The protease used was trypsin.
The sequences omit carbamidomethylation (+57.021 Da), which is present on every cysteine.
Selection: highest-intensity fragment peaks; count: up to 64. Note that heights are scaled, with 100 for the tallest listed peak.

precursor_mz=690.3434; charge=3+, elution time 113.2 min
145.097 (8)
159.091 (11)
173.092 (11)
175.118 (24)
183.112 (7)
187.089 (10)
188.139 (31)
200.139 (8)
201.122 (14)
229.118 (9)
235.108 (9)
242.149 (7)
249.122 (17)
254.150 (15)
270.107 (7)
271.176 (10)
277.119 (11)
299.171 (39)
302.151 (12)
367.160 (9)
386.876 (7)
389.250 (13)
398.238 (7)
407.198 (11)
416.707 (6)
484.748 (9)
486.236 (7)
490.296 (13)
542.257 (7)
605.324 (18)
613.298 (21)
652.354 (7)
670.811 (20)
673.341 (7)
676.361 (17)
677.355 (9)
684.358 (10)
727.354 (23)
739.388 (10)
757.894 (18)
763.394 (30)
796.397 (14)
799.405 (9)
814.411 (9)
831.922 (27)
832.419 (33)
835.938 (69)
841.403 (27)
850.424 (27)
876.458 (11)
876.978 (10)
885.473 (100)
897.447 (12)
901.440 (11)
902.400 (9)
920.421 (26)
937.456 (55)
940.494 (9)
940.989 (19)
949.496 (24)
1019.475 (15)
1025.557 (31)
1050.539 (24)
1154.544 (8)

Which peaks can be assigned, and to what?
mz,ion
175.118,y1
389.250,y3
490.296,y4
605.324,y5
676.361,y6
763.394,y7
850.424,y8
937.456,y9
1050.539,y10
831.922,y16^2
173.092,b2
920.421,b9
1019.475,b10
271.176,y2-NH3
832.419,y8-H2O
416.707,y8-H2O^2
302.151,b3-H2O
486.236,b5-H2O
902.400,b9-H2O
145.097,a2
270.107,internal-PGD
367.160,internal-PPGD
613.298,internal-PPGDFV

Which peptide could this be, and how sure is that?
  ATFSPPGDFVLSSSADTTIR | 99%